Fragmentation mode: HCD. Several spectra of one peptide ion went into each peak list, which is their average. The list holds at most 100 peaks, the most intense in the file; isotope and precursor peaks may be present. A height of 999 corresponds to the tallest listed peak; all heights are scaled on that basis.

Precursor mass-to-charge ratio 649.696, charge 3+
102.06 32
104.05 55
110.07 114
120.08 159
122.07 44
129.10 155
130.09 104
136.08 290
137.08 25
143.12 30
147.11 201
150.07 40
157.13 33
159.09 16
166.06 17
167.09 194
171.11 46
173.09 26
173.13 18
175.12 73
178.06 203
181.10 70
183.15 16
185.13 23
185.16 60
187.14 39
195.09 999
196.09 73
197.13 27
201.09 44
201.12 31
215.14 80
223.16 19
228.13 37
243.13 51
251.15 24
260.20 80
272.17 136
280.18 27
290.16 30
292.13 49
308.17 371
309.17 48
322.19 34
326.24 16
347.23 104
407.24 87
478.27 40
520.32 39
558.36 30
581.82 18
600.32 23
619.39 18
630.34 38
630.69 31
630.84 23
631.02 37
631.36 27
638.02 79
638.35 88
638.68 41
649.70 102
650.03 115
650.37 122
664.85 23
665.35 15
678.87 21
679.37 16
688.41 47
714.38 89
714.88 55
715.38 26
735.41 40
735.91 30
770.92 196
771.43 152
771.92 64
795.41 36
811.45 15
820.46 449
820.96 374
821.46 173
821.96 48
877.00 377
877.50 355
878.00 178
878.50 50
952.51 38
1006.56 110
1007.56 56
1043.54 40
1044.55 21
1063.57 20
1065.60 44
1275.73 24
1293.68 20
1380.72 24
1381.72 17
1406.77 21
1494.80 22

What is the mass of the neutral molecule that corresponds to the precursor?
In daltons, 1946.066, from (m/z − 1.00728) × 3.

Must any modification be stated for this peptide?
None to report.

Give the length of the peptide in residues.
17 amino acid residues.

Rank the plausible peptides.
* GHIVLVERPEEPLMSLK (prob. 99%)

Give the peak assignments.
195.09 b(2) | 820.46 y(14)++ | 877.00 y(15)++ | 820.96 y(14)++ iso1 | 308.17 b(3) | 877.50 y(15)++ iso1 | 147.11 y(1) | 770.92 y(13)++ | 167.09 a(2) | 878.00 y(15)++ iso2 | 821.46 y(14)++ iso2 | 129.10 y(1)-H2O | 771.43 y(13)++ iso1 | 650.37 precursor+++ iso2 | 650.03 precursor+++ iso1 | 110.07 imm(H) | 347.23 y(3) | 130.09 y(1)-NH3 | 649.70 precursor+++ | 714.38 y(12)++ | 407.24 b(4) | 260.20 y(2) | 196.09 b(2) iso1 | 771.92 y(13)++ iso2 | 714.88 y(12)++ iso1 | 104.05 imm(M) | 878.50 y(15)++ iso3 | 309.17 b(3) iso1 | 821.96 y(14)++ iso3 | 688.41 y(6) | 735.41 b(13)++ | 1043.54 y(9) | 478.27 y(4) | 520.32 b(5) | 630.34 b(11)++ | 631.02 y(16)+++ iso1 | 102.06 imm(E) | 630.69 y(16)+++ | 201.12 int(SL) | 735.91 b(13)++ iso1 | 290.16 b(3)-H2O | 631.36 y(16)+++ iso2 | 280.18 a(3) | 715.38 y(12)++ iso2 | 251.15 int(HI) | 664.85 y(11)++ | 630.84 b(11)++ iso1 | 600.32 y(10)++ | 1044.55 y(9) iso1 | 678.87 b(12)++ | 223.16 int(HI-CO) | 173.13 int(SL-CO) | 619.39 b(6) | 326.24 int(IVL) | 679.37 b(12)++ iso1 | 665.35 y(11)++ iso1 | 811.45 y(14)-H2O++